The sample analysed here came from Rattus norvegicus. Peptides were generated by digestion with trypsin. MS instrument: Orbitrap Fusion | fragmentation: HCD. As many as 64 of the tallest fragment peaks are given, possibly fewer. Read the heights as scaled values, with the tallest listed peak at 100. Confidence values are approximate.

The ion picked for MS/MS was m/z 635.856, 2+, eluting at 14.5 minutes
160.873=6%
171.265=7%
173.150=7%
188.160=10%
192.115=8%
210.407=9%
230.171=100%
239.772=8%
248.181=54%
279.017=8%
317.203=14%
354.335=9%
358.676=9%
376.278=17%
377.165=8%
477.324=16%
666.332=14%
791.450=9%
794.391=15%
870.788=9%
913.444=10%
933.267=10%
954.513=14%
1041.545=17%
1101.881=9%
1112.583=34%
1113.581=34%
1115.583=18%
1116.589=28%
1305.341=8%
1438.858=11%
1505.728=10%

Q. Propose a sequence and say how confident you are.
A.
  [TMT6plex]-SYGEQTK[TMT6plex] (0.98)

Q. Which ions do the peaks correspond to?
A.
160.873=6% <none>
171.265=7% <none>
173.150=7% <none>
188.160=10% <none>
192.115=8% <none>
210.407=9% <none>
230.171=100% <intact tag>
239.772=8% <none>
248.181=54% <none>
279.017=8% <none>
317.203=14% <b1>
354.335=9% <none>
358.676=9% <none>
376.278=17% <y1>
377.165=8% <none>
477.324=16% <y2>
666.332=14% <b4>
791.450=9% <y5>
794.391=15% <b5>
870.788=9% <none>
913.444=10% <none>
933.267=10% <none>
954.513=14% <y6>
1041.545=17% <none>
1101.881=9% <none>
1112.583=34% <none>
1113.581=34% <none>
1115.583=18% <none>
1116.589=28% <none>
1305.341=8% <none>
1438.858=11% <none>
1505.728=10% <none>

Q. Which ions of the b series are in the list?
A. b1, b4 and b5.

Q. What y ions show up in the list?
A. y1, y2, y5 and y6.

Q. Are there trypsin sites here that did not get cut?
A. The peptide contains none.